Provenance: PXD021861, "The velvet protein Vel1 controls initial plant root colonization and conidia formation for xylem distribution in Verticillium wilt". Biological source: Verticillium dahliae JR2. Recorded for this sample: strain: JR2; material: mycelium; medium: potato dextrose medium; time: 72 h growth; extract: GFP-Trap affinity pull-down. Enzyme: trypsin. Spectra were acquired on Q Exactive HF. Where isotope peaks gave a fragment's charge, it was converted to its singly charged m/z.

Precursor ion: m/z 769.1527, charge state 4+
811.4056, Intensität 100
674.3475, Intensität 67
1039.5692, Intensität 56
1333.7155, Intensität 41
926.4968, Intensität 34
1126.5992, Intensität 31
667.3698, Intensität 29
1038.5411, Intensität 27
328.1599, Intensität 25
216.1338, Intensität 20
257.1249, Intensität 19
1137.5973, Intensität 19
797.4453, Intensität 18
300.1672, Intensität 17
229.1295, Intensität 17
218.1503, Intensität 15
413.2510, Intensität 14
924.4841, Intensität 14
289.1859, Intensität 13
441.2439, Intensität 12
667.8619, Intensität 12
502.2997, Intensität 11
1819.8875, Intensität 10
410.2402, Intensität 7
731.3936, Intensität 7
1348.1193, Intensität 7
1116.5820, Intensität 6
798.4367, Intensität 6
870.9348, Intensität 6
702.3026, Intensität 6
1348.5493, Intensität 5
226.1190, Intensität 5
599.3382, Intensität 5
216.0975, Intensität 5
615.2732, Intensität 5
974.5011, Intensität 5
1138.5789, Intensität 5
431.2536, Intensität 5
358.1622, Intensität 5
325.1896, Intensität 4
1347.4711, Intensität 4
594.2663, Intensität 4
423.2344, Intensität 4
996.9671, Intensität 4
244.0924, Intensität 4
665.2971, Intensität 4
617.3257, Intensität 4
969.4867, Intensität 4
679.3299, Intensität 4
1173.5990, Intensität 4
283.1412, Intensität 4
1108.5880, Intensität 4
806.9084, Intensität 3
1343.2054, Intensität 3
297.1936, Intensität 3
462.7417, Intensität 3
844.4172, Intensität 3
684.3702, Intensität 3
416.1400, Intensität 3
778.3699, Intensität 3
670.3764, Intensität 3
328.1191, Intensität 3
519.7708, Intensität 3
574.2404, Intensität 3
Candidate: GAGAALKDIEISKNEDGAPVVNLHGDAAAAAK
Confidence: confident, 99%
Alternative assignments: none in contention
Monoisotopic mass: 3072.5840 Da | Share of listed intensity explained: 86% | Neutral mass: 3072.582 Da | Stretches of unproven order: G1-A4, K7-D8, N14-D16, G17-A18, P19-V20, A31-K32
Marked peaks:
811.4056 y9
674.3475 y8
1039.5692 b11
1333.7155 y14
926.4968 b10
1126.5992 b12
667.3698 y14++
1038.5411 y11
328.1599 b5
216.1338 y5++
257.1249 b4
1137.5973 y12
797.4453 b9
300.1672 a5
229.1295 a4
218.1503 y2
413.2510 a6
924.4841 y10
289.1859 y3
441.2439 b6
502.2997 y6
1819.8875 y19
410.2402 int(PVVN)
731.3936 y16++
870.9348 b18++
226.1190 int(GAP)
216.0975 int(NE-CO)
974.5011 y20++
431.2536 y5
358.1622 int(DIE)
423.2344 b6-H2O
244.0924 int(NE)
617.3257 y7
1108.5880 b12-H2O
806.9084 b16++
462.7417 y10++
844.4172 y18-H2O++
684.3702 b8
416.1400 int(NEDG)
519.7708 y11++